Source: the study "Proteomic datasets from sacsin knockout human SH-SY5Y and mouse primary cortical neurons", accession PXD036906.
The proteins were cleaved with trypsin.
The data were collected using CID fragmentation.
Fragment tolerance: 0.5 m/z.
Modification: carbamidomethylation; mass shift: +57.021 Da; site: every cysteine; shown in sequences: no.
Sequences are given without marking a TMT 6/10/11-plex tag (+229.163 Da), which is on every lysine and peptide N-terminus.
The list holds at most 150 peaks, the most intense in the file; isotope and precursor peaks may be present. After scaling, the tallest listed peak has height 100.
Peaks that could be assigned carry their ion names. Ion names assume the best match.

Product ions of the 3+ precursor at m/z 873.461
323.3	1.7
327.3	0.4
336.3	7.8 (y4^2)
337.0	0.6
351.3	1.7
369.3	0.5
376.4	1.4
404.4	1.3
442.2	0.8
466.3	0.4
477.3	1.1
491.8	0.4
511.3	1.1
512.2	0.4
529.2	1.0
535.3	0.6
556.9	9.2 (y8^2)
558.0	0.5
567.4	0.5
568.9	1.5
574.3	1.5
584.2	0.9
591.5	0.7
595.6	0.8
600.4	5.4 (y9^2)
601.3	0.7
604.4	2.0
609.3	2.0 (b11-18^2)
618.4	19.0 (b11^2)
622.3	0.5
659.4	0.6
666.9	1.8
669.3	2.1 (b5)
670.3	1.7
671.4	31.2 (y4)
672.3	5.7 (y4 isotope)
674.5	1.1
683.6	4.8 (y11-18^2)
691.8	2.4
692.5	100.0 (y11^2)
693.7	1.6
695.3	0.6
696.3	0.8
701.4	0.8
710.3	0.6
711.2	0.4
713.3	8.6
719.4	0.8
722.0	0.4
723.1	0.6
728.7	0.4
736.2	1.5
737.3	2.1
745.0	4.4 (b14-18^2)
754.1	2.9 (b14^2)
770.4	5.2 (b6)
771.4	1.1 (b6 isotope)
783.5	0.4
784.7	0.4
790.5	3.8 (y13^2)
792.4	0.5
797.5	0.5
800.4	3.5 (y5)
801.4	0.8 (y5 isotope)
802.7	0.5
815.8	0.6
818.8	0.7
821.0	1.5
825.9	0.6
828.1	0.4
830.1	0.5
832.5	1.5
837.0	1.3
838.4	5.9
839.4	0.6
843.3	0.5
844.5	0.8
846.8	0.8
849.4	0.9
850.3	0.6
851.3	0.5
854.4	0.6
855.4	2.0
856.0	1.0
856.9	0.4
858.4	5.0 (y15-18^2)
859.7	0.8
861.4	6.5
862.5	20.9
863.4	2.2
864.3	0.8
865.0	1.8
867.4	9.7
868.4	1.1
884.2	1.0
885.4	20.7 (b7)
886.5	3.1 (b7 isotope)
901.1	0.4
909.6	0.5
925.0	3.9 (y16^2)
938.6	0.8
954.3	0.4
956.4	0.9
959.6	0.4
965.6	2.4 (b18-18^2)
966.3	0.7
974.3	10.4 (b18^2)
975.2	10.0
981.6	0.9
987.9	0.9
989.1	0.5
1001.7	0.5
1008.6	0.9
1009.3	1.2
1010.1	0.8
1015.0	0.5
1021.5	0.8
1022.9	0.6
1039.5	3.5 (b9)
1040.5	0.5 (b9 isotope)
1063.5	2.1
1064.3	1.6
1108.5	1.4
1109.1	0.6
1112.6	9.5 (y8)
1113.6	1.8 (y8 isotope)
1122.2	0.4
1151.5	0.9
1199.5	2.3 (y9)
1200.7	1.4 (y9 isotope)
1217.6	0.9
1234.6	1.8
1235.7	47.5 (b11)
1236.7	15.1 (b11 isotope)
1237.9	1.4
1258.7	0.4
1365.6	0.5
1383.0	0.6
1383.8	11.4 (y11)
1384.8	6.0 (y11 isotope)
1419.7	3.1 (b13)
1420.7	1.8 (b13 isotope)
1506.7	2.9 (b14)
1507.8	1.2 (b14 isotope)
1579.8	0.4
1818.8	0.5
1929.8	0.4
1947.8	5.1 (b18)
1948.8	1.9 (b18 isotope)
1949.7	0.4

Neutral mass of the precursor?
First m/z − 1.00728, then × 3: 2617.361 Da.

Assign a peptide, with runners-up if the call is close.
SSPPATDPGPVPSSPSQEPPTK
How sure: secure
Could also be: n/a

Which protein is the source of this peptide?
UBX domain-containing protein 1 (Ubxn1, Q922Y1), residues 187 to 208.

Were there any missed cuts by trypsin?
The peptide contains none.